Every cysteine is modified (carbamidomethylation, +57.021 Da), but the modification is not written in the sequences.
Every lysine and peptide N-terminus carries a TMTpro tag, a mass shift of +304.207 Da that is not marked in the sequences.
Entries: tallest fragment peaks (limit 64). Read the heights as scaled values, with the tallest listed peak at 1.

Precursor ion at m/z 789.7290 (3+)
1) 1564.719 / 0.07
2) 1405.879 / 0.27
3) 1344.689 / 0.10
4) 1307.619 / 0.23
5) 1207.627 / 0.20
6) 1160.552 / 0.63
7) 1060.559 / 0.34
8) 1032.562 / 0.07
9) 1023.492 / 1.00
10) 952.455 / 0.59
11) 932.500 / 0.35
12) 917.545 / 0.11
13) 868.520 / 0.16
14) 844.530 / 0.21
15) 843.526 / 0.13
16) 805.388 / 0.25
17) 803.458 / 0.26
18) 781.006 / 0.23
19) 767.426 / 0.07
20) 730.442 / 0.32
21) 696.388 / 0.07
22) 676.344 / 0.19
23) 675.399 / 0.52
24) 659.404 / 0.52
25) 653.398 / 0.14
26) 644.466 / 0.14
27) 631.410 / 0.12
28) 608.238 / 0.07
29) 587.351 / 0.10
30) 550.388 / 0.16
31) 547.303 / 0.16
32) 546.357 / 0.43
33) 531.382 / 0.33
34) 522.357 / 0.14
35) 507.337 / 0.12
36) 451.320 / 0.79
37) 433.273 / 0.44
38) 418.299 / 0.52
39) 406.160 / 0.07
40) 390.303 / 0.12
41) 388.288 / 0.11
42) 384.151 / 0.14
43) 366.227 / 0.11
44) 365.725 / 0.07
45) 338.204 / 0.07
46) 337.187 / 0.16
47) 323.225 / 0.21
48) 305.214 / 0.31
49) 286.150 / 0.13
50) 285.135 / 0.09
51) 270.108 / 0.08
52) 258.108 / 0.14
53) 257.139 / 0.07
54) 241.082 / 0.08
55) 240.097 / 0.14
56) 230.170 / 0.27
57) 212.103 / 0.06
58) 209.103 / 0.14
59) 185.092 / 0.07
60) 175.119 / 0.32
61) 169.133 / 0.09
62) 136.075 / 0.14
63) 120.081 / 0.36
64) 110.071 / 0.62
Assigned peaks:
* 175.119 = y1 +R
* 547.303 = y4 +MIQ
* 676.344 = y5 +E
* 805.388 = y6 +E
* 952.455 = y7 +F
* 1023.492 = y8 +A
* 1160.552 = y9 +H
* 1307.619 = y10 +F
* 1564.719 = y12 +EQ
* 433.273 = b1 +Q
* 546.357 = b2 +L
* 675.399 = b3 +E
* 803.458 = b4 +Q
* 932.500 = b5 +E
* 1060.559 = b6 +Q
* 1207.627 = b7 +F
* 1344.689 = b8 +H
* 286.150 = y2-NH3
* 1032.562 = a6
* 209.103 = int. HA
* 240.097 = int. EQ-H2O
* 257.139 = int. FH-CO
* 258.108 = int. EQ
* 285.135 = int. FH
* 406.160 = int. FEE
* 110.071 = imm(H)
* 120.081 = imm(F)
* 305.214 = intact tag
Candidate: QLEQEQFHAFEEMIQR, 99%
Monoisotopic mass: 2366.1650 Da
Share of listed intensity explained: 56%
Bond coverage: 13 of 15
Species: Mus musculus

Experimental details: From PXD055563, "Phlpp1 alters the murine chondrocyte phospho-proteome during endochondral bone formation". Taxonomy: Mus musculus. The proteins had been digested by trypsin. The instrument in this experiment was Orbitrap Fusion Lumos.